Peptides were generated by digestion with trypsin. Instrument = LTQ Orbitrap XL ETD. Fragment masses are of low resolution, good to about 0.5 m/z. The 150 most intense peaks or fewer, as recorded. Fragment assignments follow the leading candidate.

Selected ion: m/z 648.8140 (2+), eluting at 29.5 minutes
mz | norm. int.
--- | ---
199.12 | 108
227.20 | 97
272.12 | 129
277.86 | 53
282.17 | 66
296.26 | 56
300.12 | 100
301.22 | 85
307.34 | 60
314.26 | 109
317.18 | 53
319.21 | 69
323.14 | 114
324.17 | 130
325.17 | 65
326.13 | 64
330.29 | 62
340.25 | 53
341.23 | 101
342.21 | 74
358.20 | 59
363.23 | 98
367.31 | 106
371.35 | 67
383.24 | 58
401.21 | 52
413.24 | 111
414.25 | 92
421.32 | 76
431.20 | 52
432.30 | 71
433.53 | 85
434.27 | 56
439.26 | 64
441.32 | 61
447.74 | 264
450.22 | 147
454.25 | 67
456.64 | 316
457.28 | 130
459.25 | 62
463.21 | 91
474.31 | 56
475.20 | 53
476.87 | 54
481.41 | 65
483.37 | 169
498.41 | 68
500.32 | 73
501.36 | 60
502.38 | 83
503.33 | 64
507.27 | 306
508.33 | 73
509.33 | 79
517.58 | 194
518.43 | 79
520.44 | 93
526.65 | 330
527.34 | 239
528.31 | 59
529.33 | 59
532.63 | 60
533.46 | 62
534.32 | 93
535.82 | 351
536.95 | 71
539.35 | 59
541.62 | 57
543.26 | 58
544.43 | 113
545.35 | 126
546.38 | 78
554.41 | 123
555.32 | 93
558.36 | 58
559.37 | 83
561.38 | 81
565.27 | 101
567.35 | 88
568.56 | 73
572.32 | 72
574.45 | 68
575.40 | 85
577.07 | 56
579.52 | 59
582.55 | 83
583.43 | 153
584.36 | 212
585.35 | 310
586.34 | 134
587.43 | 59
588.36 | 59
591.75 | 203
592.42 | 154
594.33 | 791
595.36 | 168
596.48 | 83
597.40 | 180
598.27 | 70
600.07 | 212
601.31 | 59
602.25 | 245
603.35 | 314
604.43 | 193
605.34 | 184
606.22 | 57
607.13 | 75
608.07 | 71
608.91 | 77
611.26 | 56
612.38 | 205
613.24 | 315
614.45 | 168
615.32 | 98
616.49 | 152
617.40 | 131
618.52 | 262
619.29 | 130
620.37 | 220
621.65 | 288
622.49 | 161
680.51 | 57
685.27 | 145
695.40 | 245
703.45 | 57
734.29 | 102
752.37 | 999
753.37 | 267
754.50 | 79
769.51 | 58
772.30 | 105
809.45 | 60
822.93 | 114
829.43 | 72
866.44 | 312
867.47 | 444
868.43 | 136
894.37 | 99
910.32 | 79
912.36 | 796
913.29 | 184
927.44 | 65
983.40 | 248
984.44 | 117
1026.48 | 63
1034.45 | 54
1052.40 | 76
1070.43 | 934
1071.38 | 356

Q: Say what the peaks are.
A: 363.23: y3 +STR, 450.22: y4 +S, 507.27: y5 +G, 594.33: y6 +S, 695.40: y7 +T, 752.37: y8 +G, 912.36: y9 +C(cam), 456.64: y9^2+, 983.40: y10 +A, 1070.43: y11 +S, 535.82: y11^2+, 592.42: y12^2+ +L, 227.20: b2 +LL, 314.26: b3 +S, 545.35: b5 +AC(cam), 602.25: b6 +G, 703.45: b7 +T, 894.37: y9-18, 1052.40: y11-18, 296.26: b3-18, 367.31: b4-18, 829.43: b9-18, 199.12: a2, 508.33: y5 M+1, 595.36: y6 M+1, 753.37: y8 M+1, 913.29: y9 M+1, 984.44: y10 M+1, 1071.38: y11 M+1

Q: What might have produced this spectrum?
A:
1. LLSAC(cam)GTSGSSTR | 0.99

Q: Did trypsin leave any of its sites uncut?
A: Missed cleavages: none.

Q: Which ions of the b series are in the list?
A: b2, b3, b5, b6 and b7.

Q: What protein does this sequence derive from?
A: Hook complex protein, conserved (TCDM_03461, V5B3J6), residues 642 to 654.

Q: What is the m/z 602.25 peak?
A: The ion observed at m/z 602.25 is b6. It represents the first 6 residues (LLSACG), charge 1+.